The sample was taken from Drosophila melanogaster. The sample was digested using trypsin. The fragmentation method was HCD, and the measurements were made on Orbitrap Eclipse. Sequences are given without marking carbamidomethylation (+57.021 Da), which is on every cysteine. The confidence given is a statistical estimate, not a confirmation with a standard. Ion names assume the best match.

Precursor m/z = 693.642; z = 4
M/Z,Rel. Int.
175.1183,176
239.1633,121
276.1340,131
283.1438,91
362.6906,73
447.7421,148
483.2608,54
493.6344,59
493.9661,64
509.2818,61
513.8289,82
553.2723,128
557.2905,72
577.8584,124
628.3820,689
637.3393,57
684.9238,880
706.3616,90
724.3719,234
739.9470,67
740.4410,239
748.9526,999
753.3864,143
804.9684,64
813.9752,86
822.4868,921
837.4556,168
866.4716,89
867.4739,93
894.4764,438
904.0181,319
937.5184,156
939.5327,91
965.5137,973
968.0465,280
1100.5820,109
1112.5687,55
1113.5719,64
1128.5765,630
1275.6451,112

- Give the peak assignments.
  175.1183 [y1 +R], 513.8289 [y9^2], 577.8584 [y10^2 +Q], 628.3820 [y11^2 +T], 684.9238 [y12^2 +L], 748.9526 [y13^2 +Q], 822.4868 [y14^2 +F], 904.0181 [y15^2 +Y], 939.5327 [y16^2 +A], 968.0465 [y17^2 +G], 509.2818 [b5], 637.3393 [b6 +Q], 724.3719 [b7 +S], 362.6906 [b7^2], 837.4556 [b8 +L], 894.4764 [b9 +G], 447.7421 [b9^2], 965.5137 [b10 +A], 483.2608 [b10^2], 1128.5765 [b11 +Y], 1275.6451 [b12 +F], 866.4716 [b24^3], 739.9470 [y13-H2O^2], 740.4410 [y13-NH3^2], 813.9752 [y14-NH3^2], 706.3616 [b7-H2O], 937.5184 [a10], 1100.5820 [a11], 276.1340 [FQ internal]

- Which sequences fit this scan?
  1) [Gln->pyro-Glu]-QAGLRQSLGAYFQLTQAVRLGNLKR | 99%

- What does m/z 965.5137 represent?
  The m/z 965.5137 peak is b10, meaning the first 10 residues (QAGLRQSLGA), charge 1+.

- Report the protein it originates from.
  Probable 26S proteasome non-ATPase regulatory subunit 3 (Rpn3, P25161), residues 311 to 335.

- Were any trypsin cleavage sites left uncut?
  The count is 3, after R5, R19 and K24.